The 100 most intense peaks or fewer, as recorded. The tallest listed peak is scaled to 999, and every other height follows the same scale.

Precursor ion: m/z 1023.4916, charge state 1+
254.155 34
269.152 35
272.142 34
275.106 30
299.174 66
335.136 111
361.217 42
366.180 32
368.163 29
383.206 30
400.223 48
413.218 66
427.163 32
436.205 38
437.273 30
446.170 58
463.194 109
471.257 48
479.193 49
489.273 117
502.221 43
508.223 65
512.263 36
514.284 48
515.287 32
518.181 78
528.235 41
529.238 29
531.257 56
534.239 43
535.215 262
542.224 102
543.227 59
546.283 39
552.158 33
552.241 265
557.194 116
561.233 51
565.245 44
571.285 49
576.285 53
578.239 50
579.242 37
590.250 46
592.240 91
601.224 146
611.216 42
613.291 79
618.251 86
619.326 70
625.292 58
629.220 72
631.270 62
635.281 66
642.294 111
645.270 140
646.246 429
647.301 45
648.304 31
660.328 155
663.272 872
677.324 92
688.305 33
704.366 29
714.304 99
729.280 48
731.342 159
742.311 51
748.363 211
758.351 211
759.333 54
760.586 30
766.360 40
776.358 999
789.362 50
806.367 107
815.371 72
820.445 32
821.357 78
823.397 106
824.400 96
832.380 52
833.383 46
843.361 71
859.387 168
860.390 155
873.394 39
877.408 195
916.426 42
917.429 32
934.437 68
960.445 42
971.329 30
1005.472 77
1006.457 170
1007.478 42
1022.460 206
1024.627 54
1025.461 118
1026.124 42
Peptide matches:
* AEYNGQITGA - very strong, 99%
Molecular formula: C43H66N12O17
Theoretical neutral mass: 1022.4669 Da
Precursor error: +17.0 ppm
Explained intensity: 56%
Backbone bonds with an ion: 8 of 9
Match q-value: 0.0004
Source protein: Nuclear receptor subfamily 2 group C member 2 (NR2C2, P49116)
Species: Homo sapiens
Precursor neutral mass: 1022.484 Da
Residues the ladder does not order: A1-E2
Matched peaks: 361.217 y4 | 489.273 y5 | 546.283 y6 | 660.328 y7 | 823.397 y8 | 535.215 b5 | 663.272 b6 | 776.358 b7 | 877.408 b8 | 934.437 b9 | 471.257 y5-H2O | 806.367 y8-NH3 | 518.181 b5-NH3 | 645.270 b6-H2O | 646.246 b6-NH3 | 758.351 b7-H2O | 759.333 b7-NH3 | 859.387 b8-H2O | 916.426 b9-H2O | 635.281 a6 | 748.363 a7 | 1005.472 precursor-H2O | 1006.457 precursor-NH3 | 299.174 internal GQI | 335.136 internal YNG | 400.223 internal GQIT | 413.218 internal NGQI | 463.194 internal YNGQ | 824.400 y8 M+1 | 860.390 b8-H2O M+1 | 917.429 b9-H2O M+1

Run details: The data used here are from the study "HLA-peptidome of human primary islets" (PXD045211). Sample source (organism): Homo sapiens. The sample: material: pancreatic islets; clinical group: non-diabetic donor; treatment: none (untreated); extract: HLA class I-bound peptides (W6/32 immunoprecipitation). Keep in mind that nobody digested this sample with a protease before measuring it. These spectra were measured on timsTOF SCP.